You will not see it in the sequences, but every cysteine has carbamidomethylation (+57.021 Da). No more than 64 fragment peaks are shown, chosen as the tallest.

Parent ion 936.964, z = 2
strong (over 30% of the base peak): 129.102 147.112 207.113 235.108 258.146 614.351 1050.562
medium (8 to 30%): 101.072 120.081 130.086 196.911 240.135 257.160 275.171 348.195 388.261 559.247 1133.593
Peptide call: SFLDNVM[+15.9949]PHTTPELQK (prob. 0.90)
Modified residues: oxidation on M7
Explained intensity: 95%
Protein match: Trinucleotide repeat-containing gene 6A protein (TNRC6A, Q8NDV7)
Residues: 1485-1500
Taxon: Homo sapiens
Neutral mass: 1871.913 Da
Fragment annotation:
1050.562,y9
614.351,y5
235.108,b2
207.113,a2
147.112,y1
258.146,y2-NH3
129.102,y1-H2O
388.261,y3
1133.593,y10-CH4SO
275.171,y2
130.086,y1-NH3
257.160,y2-H2O
348.195,b3
120.081,immonium F
101.072,immonium Q
559.247,b5-H2O

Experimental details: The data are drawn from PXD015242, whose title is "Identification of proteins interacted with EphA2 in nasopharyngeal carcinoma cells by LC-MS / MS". The specimen is from Homo sapiens. NP-40 lysates of 5-8F cells; anti-EphA2 co-immunoprecipitation with Protein G-Sepharose; SDS-PAGE with Coomassie staining; gel bands excised and in-gel trypsin digested; nanoLC-MS/MS on Q Exactive; Mascot search against Swiss-Prot human. The sample: strain: 5-8F nasopharyngeal carcinoma cell line; material: cell lysate; health: nasopharyngeal carcinoma; extract: anti-EphA2 co-immunoprecipitate, SDS-PAGE in-gel tryptic digest. Enzyme used for proteolysis: trypsin. Setup: Q Exactive, HCD.